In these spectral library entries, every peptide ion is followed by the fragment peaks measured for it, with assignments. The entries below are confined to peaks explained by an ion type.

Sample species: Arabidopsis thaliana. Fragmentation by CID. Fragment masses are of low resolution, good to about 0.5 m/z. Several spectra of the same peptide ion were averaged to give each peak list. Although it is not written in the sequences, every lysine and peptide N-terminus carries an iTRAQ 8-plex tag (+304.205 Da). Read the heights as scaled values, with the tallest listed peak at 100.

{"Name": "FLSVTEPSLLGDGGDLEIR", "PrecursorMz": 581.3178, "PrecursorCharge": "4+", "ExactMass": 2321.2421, "peaks": [[417.3, 40, "y3"], [466.1, 39, "y9²⁺"], [530.3, 24, "y4"], [645.4, 12, "y5"], [671.6, 100, "y13²⁺"], [696.3, 35, "b10²⁺"], [702.5, 32, "y6"], [751.4, 41, "b4"], [759.5, 19, "y7"], [786.7, 72, "y15²⁺"], [836.1, 21, "y16²⁺"], [852.5, 13, "b5"], [981.5, 17, "b6"]]}
Confidence in the match: 99%

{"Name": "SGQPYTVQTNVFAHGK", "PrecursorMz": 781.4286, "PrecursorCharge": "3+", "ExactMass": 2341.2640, "peaks": [[323.3, 25, "y3²⁺"], [451.5, 27, "y1"], [508.3, 71, "y2"], [577.4, 100, "b3"], [645.5, 81, "y3"], [646.5, 21, "y3 13C"], [716.5, 44, "y4"], [740.4, 85, "b11²⁺"], [814.1, 28, "b12²⁺"], [863.5, 75, "y5"], [864.7, 49, "y5 13C"], [883.5, 39, "y13²⁺"], [918.3, 60, "b14²⁺"], [938.6, 28, "b6 or y14-H2O²⁺"], [946.6, 27, "b15²⁺"], [947.6, 31, "y14²⁺"], [962.6, 21, "y6"], [1037.6, 51, "b7"], [1038.7, 22, "b7 13C"]]}
Confidence in the match: 99%

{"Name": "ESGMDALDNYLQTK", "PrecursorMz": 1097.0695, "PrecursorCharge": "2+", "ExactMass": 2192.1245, "peaks": [[434.4, 23, "b1 or y1-NH3"], [451.4, 36, "y1"], [452.4, 15, "y1 13C"], [552.4, 18, "y2"], [681.4, 14, "a4"], [793.6, 13, "y4"], [824.5, 83, "b5"], [825.4, 16, "b5 13C"], [895.4, 29, "b6"], [1008.5, 24, "b7"], [1070.6, 100, "y6"], [1071.7, 31, "y6 13C"], [1123.6, 82, "b8"], [1124.5, 22, "b8 13C"], [1185.7, 20, "y7"], [1237.6, 22, "b9"], [1298.8, 12, "y8"], [1369.8, 71, "y9"], [1370.8, 26, "y9 13C"], [1400.6, 23, "b10"], [1513.7, 27, "b11"], [1514.9, 12, "b11 13C"], [1641.9, 25, "b12"], [1724.9, 12, "b13-H2O"], [1759.9, 27, "y13"], [1760.9, 15, "y13 13C"]]}
Confidence in the match: 99%